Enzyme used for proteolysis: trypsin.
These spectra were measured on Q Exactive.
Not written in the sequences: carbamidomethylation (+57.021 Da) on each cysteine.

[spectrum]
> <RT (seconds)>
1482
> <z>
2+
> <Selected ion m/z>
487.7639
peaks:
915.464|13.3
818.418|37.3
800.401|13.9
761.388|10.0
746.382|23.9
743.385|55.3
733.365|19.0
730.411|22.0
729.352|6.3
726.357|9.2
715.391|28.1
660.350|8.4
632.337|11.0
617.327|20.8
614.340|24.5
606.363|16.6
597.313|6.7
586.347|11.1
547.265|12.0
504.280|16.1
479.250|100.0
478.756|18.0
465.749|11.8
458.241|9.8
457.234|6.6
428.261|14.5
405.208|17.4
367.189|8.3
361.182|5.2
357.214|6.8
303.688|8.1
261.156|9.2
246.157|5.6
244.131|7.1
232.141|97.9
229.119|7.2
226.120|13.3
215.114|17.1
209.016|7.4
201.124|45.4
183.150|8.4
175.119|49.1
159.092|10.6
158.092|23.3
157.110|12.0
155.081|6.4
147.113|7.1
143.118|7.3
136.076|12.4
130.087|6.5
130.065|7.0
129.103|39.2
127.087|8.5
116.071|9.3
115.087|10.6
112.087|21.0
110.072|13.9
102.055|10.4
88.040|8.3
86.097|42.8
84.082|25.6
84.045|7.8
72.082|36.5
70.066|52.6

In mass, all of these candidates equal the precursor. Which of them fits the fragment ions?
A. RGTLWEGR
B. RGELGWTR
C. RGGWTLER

A, i.e. RGTLWEGR.

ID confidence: confident, 99%
Matched peaks: [(84.045, "immonium E-18"), (86.097, "immonium L/I"), (102.055, "immonium E"), (112.087, "immonium R-17"), (157.110, "y1-18"), (158.092, "y1-17"), (159.092, "immonium W"), (175.119, "y1"), (215.114, "y2-17"), (232.141, "y2"), (361.182, "y3"), (428.261, "b4"), (458.241, "internal GTLW"), (478.756, "p-18^2"), (479.250, "p-17^2"), (547.265, "y4"), (586.347, "a5"), (597.313, "b5-17"), (614.340, "b5"), (660.350, "y5"), (715.391, "a6"), (726.357, "b6-17"), (743.385, "b6"), (761.388, "y6"), (800.401, "b7"), (818.418, "y7")]